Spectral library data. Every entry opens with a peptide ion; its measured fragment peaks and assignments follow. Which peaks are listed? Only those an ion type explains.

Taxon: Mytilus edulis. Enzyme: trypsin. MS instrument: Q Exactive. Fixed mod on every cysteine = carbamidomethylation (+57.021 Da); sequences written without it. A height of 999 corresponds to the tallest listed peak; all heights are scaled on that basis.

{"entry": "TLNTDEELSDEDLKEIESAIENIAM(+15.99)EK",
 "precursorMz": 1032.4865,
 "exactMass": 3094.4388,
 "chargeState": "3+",
 "masses": [215.138, 258.143, 329.180, 374.117, 423.187, 430.226, 494.228, 607.311, 657.352, 721.354, 850.394, 899.475, 963.479, 1026.493, 1034.498, 1057.555, 1121.547, 1186.594, 1250.593, 1299.673, 1363.671, 1364.680, 1428.724, 1429.720, 1492.707],
 "heights": [928, 256, 503, 268, 472, 514, 999, 310, 295, 482, 846, 317, 886, 308, 409, 575, 702, 433, 840, 386, 361, 448, 265, 381, 537],
 "ann": ["b2", "y2-H2O", "b3", "internal DEE", "y3", "b4", "y4", "y5", "y6-CH4SO", "y6", "y7", "y8-CH4SO", "y8", "precursor-H2O^3", "y9", "y10-CH4SO", "y10", "y11-CH4SO", "y11", "y12-CH4SO", "y12", "y12 iso1", "y13-CH4SO", "y13-CH4SO iso1", "y13"]}
Assignment confidence: 99%

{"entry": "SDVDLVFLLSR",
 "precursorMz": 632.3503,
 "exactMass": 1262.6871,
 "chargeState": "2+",
 "masses": [120.081, 175.119, 185.056, 201.123, 203.066, 215.102, 229.118, 261.157, 375.236, 417.159, 530.240, 635.385, 734.458, 847.539, 962.568, 1061.633],
 "heights": [820, 171, 102, 125, 369, 180, 132, 160, 126, 86, 113, 999, 759, 381, 491, 138],
 "ann": ["immonium F", "y1", "b2-H2O", "internal LS", "b2", "internal DV", "internal DL", "internal FL", "y3", "b4", "b5", "y5", "y6", "y7", "y8", "y9"]}
Assignment confidence: 99%